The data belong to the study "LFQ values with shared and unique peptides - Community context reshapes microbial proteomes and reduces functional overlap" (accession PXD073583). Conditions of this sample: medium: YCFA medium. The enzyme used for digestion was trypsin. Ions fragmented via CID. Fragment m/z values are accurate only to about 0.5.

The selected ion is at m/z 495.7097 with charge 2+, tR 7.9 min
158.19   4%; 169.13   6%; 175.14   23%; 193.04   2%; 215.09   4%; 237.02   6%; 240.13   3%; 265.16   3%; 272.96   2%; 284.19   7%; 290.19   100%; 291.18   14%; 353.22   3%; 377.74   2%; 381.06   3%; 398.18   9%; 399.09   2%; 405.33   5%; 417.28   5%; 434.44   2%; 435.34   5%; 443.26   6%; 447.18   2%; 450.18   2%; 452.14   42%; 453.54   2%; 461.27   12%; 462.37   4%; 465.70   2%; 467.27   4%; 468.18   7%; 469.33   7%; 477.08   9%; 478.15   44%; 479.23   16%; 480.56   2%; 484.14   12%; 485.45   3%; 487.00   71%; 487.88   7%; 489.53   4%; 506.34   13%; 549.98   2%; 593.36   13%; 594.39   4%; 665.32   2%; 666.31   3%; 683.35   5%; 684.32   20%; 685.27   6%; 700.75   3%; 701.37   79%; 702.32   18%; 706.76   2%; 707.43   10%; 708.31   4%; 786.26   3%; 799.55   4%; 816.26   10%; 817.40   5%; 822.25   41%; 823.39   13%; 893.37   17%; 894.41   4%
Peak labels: y_1 +R = 175.14, y_2 +D = 290.19, y_3 +D = 405.33, y_4 +T = 506.34, y_5 +S = 593.36, y_6 +N = 707.43, y_7 +D = 822.25, y_8 +A = 893.37, b_2 +PA = 169.13, b_3 +D = 284.19, b_4 +N = 398.18, b_7 +STD = 701.37, b_8 +D = 816.26, y_1-17 = 158.19, b_5-18 = 467.27, b_5-17 = 468.18, b_7-18 = 683.35, b_7-17 = 684.32, precursor-18^2+ = 487.00, b_4 iso1 = 399.09, y_5 iso1 = 594.39, b_7-17 iso1 = 685.27, b_7 iso1 = 702.32, y_6 iso1 = 708.31, b_8 iso1 = 817.40, y_7 iso1 = 823.39, y_8 iso1 = 894.41
Candidates:
1) PADNSTDDR (very high, 99%)
PTMs: none | Chemical formula: C37H59N13O19 | Precursor mass error: -0.2 ppm | Share of listed intensity explained: 67% | Protein: Basic membrane protein A (SAMN02745229_00491, A0A1M5T516) | Taxon: Butyrivibrio fibrisolvens